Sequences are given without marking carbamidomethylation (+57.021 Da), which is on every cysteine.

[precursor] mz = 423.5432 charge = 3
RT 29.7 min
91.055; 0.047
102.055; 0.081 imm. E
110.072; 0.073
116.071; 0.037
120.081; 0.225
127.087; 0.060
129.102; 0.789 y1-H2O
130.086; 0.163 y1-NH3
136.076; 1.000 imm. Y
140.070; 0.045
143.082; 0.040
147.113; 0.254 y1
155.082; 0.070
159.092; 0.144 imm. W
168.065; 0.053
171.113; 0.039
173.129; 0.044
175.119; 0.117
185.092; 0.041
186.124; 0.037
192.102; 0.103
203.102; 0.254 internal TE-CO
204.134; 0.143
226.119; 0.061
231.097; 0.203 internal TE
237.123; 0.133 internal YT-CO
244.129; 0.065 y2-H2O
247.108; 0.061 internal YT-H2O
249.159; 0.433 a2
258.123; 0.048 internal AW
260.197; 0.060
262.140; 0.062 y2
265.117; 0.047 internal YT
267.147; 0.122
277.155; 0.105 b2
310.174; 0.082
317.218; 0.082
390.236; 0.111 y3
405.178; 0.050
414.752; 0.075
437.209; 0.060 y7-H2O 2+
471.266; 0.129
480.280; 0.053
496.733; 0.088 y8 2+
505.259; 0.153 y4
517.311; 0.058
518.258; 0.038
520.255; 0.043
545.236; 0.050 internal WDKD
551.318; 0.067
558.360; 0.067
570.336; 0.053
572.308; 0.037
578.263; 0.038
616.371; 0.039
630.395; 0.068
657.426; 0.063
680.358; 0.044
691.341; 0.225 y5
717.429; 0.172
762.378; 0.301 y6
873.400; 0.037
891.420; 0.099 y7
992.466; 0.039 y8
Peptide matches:
  LYTEAWDKDK (confidence 0.99)
Modified residues: none | Theoretical neutral mass: 1267.6085 Da | Error: -0.5 ppm | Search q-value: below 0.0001 | Organism: Mus musculus | Observed mass: 1267.608 Da

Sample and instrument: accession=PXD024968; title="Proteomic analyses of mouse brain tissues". The sample analysed here came from Mus musculus. The digesting enzyme was trypsin. The peptide ions were fragmented by HCD; the mass spectrometer was Q Exactive HF.